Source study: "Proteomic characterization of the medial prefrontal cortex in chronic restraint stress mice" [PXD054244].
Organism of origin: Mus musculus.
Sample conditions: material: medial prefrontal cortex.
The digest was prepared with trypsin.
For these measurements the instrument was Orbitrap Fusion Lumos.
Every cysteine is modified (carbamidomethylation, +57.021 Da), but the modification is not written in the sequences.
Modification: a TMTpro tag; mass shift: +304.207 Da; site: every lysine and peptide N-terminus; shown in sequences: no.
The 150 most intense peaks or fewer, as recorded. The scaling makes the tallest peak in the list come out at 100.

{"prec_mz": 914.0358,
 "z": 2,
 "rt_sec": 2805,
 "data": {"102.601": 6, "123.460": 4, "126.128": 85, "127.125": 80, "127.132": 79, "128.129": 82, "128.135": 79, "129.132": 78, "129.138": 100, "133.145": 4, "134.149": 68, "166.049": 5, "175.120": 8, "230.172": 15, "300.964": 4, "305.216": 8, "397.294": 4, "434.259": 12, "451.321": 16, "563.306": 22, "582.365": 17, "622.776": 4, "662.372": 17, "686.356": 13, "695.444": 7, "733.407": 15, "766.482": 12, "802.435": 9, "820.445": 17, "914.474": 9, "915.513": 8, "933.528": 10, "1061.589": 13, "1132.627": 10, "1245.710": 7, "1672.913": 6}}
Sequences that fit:
* EEVASLQAIMK (0.99)
Modifications: only the fixed ones
Theoretical neutral mass: 1826.0469 Da
Matched intensity: 91%
Cleavages seen: 10 of 10
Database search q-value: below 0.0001
From protein: Rab GTPase-binding effector protein 1 (Rabep1, O35551)
Precursor neutral mass: 1826.057 Da
Order taken from the database: none
Peak assignments: 451.32 is y1; 582.37 is y2; 695.44 is y3; 766.48 is y4; 434.26 is b1; 563.31 is b2; 662.37 is b3; 733.41 is b4; 820.45 is b5; 933.53 is b6; 1061.59 is b7; 1132.63 is b8; 1245.71 is b9; 802.44 is b5-18; 305.22 is intact tag; 126.13 is tag reporter; 127.13 is tag reporter; 127.13 is tag reporter; 128.13 is tag reporter; 128.14 is tag reporter; 129.13 is tag reporter; 129.14 is tag reporter; 133.15 is tag reporter; 134.15 is tag reporter